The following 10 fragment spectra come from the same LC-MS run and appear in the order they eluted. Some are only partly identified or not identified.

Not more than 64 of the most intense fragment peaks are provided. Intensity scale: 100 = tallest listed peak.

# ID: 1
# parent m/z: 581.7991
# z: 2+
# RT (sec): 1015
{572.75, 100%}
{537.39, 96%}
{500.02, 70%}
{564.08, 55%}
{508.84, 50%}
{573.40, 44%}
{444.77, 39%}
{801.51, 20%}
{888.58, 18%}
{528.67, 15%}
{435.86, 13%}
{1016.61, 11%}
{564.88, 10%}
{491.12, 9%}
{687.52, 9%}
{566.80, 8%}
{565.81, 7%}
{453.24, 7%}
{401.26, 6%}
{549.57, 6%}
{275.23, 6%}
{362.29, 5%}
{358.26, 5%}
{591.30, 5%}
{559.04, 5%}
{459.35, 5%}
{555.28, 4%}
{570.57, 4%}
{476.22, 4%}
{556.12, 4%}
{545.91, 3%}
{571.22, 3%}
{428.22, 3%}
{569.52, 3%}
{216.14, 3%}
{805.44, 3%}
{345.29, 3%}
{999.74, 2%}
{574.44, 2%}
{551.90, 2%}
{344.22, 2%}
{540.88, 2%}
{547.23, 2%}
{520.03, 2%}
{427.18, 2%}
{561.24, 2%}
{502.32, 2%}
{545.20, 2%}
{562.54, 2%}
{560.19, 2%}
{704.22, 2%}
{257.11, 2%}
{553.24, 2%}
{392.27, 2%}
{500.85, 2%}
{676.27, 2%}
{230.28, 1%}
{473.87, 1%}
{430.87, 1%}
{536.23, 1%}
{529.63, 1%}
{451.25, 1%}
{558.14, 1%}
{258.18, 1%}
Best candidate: [TMT6plex]-QTIDNSQGA
Confidence in the match: 0.99
Peaks accounted for:
mz,ion
275.23,y3+
362.29,y4+
476.22,y5+
591.30,y6+
805.44,y8+
358.26,b1+
459.35,b2+
687.52,b4+
801.51,b5+
888.58,b6+
1016.61,b7+
344.22,y4-H2O+
345.29,y4-NH3+
572.75,parent-H2O++

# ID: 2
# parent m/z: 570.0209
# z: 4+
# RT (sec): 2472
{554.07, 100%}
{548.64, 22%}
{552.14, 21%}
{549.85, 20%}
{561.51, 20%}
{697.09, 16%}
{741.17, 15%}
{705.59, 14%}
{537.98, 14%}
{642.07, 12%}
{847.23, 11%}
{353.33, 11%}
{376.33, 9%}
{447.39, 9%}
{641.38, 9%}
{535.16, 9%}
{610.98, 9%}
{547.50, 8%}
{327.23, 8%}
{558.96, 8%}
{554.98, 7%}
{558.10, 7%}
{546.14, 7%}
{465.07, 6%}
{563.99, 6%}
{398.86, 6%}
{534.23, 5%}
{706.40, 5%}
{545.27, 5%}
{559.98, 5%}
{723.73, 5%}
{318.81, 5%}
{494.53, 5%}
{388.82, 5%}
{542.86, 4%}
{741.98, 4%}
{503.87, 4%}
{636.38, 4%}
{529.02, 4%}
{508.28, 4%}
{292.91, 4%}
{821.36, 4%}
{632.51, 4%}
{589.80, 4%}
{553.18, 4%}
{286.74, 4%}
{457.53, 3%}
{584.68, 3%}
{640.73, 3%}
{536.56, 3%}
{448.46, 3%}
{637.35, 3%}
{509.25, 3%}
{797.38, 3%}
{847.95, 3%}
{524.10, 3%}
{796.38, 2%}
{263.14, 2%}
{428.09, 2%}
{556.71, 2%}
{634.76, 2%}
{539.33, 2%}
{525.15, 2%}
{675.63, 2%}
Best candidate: [TMT6plex]-M[Oxidation]MQC[Carbamidomethyl]AQC[Carbamidomethyl]DHWVHAK[TMT6plex] with an M+1 precursor
Confidence in the match: 0.65
Lower-ranked matches: [TMT6plex]-MM[Oxidation]QC[Carbamidomethyl]AQC[Carbamidomethyl]DHWVHAK[TMT6plex] with an M+1 precursor (prob. 0.30)
Positional isomers that this scan does not fully resolve.
Peaks accounted for for the leading candidate:
mz,ion
376.33,y1+
447.39,y2+
561.51,y7++
641.38,y8++
705.59,y9++
741.17,y10++
508.28,b2+
636.38,b3+
796.38,b4+
847.23,b11++
610.98,b12+++
448.46,y2+ iso1

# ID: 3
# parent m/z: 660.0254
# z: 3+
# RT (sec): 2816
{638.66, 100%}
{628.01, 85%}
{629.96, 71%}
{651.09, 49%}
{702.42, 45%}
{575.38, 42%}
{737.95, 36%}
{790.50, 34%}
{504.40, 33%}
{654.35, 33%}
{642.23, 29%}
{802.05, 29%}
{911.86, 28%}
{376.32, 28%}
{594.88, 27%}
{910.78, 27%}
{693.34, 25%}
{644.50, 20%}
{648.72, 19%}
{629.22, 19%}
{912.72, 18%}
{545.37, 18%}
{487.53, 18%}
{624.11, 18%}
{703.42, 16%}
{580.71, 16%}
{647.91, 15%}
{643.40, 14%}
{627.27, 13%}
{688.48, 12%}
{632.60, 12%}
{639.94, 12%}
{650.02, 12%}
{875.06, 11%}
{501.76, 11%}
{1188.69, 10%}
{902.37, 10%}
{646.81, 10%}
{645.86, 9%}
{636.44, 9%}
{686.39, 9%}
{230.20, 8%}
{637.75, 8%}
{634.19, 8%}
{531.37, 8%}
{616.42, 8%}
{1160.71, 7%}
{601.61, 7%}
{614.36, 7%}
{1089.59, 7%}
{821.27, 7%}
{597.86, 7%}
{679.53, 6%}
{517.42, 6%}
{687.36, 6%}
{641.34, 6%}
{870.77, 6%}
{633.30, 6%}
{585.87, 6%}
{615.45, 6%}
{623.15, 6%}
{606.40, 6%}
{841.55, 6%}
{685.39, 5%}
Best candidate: [TMT6plex]-MR[Deamidated]PGVAC[Carbamidomethyl]SVSQAQK[TMT6plex]
Confidence in the match: 0.70
Peaks accounted for:
mz,ion
376.32,y1+
504.40,y2+
575.38,y3+
703.42,y4+
790.50,y5+
501.76,b7++
1089.59,b8+
545.37,b8++
1188.69,b9+
594.88,b9++
638.66,b10++
702.42,b11++
737.95,b12++
802.05,b13++
685.39,y4-H2O+
686.39,y4-NH3+
585.87,b9-H2O++
693.34,b11-H2O++

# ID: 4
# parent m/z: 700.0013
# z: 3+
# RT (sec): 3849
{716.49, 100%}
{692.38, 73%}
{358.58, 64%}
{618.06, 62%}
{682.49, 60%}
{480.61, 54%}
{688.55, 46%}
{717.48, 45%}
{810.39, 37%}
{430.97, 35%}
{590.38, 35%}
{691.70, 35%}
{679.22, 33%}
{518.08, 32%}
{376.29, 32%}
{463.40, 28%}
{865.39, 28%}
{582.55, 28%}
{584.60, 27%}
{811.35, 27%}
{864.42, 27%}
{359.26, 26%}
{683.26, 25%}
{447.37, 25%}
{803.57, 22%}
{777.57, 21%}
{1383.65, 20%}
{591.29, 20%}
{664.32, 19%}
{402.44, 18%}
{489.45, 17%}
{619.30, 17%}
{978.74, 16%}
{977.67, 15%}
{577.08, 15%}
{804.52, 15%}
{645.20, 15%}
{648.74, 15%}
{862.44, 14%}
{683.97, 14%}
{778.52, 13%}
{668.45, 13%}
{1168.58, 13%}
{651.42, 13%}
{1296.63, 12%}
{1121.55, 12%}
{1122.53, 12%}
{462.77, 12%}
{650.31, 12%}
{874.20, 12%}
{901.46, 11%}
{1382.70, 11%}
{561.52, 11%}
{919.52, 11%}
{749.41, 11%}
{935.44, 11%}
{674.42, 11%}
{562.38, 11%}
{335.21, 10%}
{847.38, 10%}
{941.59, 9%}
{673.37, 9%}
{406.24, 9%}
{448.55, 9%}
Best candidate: [TMT6plex]-C[Carbamidomethyl]PYC[Carbamidomethyl]PMEQSPGDAK[TMT6plex]
Confidence in the match: 0.85
Peaks accounted for:
mz,ion
376.29,y1+
447.37,y2+
562.38,y3+
716.49,y5+
803.57,y6+
402.44,y6++
645.20,y10++
650.31,b3+
810.39,b4+
584.60,b7++
1382.70,b9+
691.70,b9++
448.55,y2+ iso1
717.48,y5+ iso1

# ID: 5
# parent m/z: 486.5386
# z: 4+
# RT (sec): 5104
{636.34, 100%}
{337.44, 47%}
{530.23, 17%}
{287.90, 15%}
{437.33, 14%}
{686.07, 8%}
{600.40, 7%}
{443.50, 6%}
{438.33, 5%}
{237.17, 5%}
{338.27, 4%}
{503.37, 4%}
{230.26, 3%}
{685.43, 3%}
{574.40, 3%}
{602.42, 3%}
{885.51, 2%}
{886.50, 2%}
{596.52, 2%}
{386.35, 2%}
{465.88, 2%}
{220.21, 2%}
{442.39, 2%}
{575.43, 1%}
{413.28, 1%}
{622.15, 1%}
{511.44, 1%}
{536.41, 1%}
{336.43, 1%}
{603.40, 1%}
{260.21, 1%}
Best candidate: [TMT6plex]-VLC[Carbamidomethyl]VK[TMT6plex]PDVHVYR
Confidence in the match: 0.99
Peaks accounted for:
mz,ion
437.33,y3+
287.90,y4++
337.44,y5++
885.51,y7+
443.50,y7++
442.39,b2+
602.42,b3+
636.34,b7++
685.43,b8++
530.23,b5++ or b10-H2O+++
438.33,y3+ iso1
603.40,b3+ iso1

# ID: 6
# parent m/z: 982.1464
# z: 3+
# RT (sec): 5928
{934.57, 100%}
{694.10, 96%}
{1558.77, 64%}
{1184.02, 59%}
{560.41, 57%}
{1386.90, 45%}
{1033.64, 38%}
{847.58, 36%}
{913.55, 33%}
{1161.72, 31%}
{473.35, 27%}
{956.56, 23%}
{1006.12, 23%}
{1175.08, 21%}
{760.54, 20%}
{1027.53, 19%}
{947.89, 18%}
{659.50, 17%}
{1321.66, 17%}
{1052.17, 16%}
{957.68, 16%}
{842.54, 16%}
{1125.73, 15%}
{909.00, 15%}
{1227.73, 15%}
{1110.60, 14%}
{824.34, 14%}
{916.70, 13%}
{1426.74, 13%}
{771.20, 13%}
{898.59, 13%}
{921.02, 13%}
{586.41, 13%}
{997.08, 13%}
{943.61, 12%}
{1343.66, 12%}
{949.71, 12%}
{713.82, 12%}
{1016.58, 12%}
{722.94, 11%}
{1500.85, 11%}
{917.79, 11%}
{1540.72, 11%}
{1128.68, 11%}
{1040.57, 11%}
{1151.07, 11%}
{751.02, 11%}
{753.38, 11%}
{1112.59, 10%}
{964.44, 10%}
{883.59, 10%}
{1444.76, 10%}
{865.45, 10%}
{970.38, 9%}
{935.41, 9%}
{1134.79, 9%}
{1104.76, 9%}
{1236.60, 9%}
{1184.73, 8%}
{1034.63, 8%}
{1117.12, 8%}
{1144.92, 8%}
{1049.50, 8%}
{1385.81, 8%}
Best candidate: [TMT6plex]-SSS[Phospho]LSAANTSQTNPQGAVSSTVSGLQR
Confidence in the match: 0.45
Lower-ranked matches: [TMT6plex]-SS[Phospho]SLSAANTSQTNPQGAVSSTVSGLQR (prob. 0.35); [TMT6plex]-S[Phospho]SSLSAANTSQTNPQGAVSSTVSGLQR (prob. 0.15)
Positional isomers that this scan does not fully resolve.
Peaks accounted for for the leading candidate:
mz,ion
473.35,y4+
560.41,y5+
659.50,y6+
760.54,y7+
847.58,y8+
934.57,y9+
1033.64,y10+
1104.76,y11+
1161.72,y12+
1386.90,y14+
694.10,y14++
1500.85,y15+
751.02,y15++
865.45,y17++
909.00,y18++
1052.17,y21++
842.54,b6+
913.55,b7+
1027.53,b8+
1128.68,b9+
1343.66,b11+
1444.76,b12+
1558.77,b13+
921.02,b16++
956.56,b17++
1006.12,b18++
1049.50,b19++
1236.60,b23++
1321.66,b25++
1385.81,b26++
586.41,b4-H3PO4+
753.38,b5-H2O+
1110.60,b9-H2O+
1426.74,b12-H2O+
883.59,b15-H2O++
997.08,b18-H2O++
1040.57,b19-H2O++
1134.79,b21-H2O++
1184.02,b22-H2O++
1227.73,b23-H2O++
1016.58,y20++ or y10-NH3+
949.71,parent-H3PO4+++
935.41,y9+ iso1
1034.63,y10+ iso1

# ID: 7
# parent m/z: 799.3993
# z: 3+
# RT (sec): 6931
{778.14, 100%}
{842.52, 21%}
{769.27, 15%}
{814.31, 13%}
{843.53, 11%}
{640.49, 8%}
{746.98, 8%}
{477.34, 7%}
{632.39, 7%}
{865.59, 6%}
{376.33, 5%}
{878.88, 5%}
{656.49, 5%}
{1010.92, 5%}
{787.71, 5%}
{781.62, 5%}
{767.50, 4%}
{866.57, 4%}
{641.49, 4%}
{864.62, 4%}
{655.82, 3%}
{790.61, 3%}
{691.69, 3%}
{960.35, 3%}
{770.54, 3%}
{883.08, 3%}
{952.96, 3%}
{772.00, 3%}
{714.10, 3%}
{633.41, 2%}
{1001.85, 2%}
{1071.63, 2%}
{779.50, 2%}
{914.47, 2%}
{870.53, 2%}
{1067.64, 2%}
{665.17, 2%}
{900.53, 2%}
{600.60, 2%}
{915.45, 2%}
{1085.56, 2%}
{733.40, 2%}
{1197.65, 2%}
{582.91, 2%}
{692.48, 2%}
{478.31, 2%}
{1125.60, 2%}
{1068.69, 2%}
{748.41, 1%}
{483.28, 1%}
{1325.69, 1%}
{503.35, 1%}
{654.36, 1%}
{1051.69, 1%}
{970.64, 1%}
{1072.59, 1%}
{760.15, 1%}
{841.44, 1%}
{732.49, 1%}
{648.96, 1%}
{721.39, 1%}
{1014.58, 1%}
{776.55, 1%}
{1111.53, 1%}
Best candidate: [TMT6plex]-C[Carbamidomethyl]LEPLPQ[Deamidated]EQGNMEYTK[TMT6plex]
Confidence in the match: 0.75
Lower-ranked matches: [TMT6plex]-C[Carbamidomethyl]LEPLPQEQ[Deamidated]GNMEYTK[TMT6plex] (prob. 0.15)
Positional isomers that this scan does not fully resolve.
Peaks accounted for for the leading candidate:
mz,ion
376.33,y1+
477.34,y2+
640.49,y3+
778.14,y11++
883.08,y13++
632.39,b3+
842.52,b5+
1197.65,b8+
814.31,b12++
878.88,b13++
1010.92,b15++
655.82,y9-H2O++
478.31,y2+ iso1
633.41,b3+ iso1
641.49,y3+ iso1
843.53,b5+ iso1

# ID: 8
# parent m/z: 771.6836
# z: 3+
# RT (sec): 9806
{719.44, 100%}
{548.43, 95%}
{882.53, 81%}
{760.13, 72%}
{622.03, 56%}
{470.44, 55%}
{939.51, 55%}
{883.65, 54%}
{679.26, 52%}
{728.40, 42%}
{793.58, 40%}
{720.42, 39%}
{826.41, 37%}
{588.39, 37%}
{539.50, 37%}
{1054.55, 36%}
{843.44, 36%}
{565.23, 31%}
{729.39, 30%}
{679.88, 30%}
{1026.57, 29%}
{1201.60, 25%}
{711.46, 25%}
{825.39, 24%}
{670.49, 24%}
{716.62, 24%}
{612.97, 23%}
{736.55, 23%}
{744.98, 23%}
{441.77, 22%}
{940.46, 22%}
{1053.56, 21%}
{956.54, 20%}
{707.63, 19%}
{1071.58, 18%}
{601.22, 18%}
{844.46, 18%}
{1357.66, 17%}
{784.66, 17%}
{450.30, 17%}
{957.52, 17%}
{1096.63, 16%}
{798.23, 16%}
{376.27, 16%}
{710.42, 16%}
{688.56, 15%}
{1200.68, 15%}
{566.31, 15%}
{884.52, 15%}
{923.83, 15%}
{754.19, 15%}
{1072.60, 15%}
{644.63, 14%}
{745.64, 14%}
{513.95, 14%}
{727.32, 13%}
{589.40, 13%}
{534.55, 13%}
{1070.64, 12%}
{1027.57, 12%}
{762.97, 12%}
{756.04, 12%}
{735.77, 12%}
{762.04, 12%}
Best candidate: no reliable match

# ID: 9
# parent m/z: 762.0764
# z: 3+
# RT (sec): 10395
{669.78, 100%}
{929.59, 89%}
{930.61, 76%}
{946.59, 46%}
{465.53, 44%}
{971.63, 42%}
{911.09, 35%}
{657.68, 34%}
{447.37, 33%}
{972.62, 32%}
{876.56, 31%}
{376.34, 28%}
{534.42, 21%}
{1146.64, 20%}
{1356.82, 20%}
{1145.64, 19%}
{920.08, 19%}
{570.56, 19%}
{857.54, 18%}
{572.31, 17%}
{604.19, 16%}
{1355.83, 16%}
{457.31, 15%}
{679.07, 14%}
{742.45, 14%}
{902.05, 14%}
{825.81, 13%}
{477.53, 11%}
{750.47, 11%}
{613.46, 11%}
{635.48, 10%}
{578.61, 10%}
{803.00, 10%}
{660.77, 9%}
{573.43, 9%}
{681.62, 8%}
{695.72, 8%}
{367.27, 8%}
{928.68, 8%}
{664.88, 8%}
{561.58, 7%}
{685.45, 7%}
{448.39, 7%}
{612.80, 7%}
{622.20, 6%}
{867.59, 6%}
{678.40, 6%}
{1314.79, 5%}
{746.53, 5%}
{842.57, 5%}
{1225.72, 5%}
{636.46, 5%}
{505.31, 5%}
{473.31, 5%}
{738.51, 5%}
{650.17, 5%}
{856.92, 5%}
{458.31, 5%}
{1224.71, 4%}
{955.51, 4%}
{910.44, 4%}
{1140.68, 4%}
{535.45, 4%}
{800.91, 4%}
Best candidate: [TMT6plex]-LVQNGTEPSSLPFLDPNAR
Confidence in the match: 0.90
Peaks accounted for:
mz,ion
457.31,y4+
572.31,y5+
685.45,y6+
929.59,y8+
465.53,y8++
657.68,y12++
570.56,b3+
842.57,b6+
578.61,b9++
1355.83,b11+
678.40,b11++
1224.71,b10-H2O+
1225.72,b10-NH3+
669.78,b11-H2O++
971.63,b7+ or y18++
458.31,y4+ iso1
573.43,y5+ iso1

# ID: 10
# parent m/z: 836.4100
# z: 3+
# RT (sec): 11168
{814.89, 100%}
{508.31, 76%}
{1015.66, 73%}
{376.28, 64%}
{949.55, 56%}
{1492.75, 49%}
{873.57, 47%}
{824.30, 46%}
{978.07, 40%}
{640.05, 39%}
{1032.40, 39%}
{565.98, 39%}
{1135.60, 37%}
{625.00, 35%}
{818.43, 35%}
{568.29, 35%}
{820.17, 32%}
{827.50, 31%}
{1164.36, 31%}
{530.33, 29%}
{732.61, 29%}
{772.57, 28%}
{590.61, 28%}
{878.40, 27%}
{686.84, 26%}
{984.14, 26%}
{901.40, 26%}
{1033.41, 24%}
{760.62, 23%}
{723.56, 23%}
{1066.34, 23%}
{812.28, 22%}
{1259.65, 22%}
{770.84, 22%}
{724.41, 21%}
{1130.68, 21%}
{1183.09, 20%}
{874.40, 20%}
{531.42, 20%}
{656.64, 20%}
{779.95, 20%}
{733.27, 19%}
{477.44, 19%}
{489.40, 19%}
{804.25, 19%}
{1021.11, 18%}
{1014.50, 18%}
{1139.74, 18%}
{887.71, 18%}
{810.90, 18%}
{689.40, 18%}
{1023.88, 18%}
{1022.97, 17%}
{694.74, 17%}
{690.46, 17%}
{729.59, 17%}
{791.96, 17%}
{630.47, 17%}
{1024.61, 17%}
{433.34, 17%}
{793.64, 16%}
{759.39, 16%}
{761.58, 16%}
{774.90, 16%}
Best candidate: [TMT6plex]-IC[Carbamidomethyl]DPYAWLEDPD[Dehydrated]SEQTK[TMT6plex]
Confidence in the match: 0.45
Lower-ranked matches: [TMT6plex]-IC[Carbamidomethyl]DPYAWLEDPDS[Dehydrated]EQTK[TMT6plex] (prob. 0.30); [TMT6plex]-IC[Carbamidomethyl]DPYAWLEDPDSE[Dehydrated]QTK[TMT6plex] (prob. 0.05); [TMT6plex]-IC[Carbamidomethyl]DPYAWLEDPDSEQT[Dehydrated]K[TMT6plex] (prob. 0.05)
Positional isomers that this scan does not fully resolve.
Peaks accounted for for the leading candidate:
mz,ion
376.28,y1+
477.44,y2+
1015.66,y7+
508.31,y7++
1130.68,y8+
565.98,y8++
1259.65,y9+
630.47,y9++
686.84,y10++
779.95,y11++
949.55,b6+
1135.60,b7+
625.00,b8++
689.40,b9++
1492.75,b10+
887.71,b13++
878.40,b5+ or b13-H2O++

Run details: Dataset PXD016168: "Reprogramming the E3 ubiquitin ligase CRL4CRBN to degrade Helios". This one is from Homo sapiens. The sample: run type: fraction series; strain: Jurkat; material: cells; health: T-cell acute lymphoblastic leukemia cell line; time: 4 hours; tmt channels: vehicle (DMSO) x3, ALV1 1 µM, ALV2 1 µM; fraction: 19. Enzyme: trypsin. Note that the data were acquired on Orbitrap Fusion Lumos with CID fragmentation. Fragment tolerance: 0.5 m/z.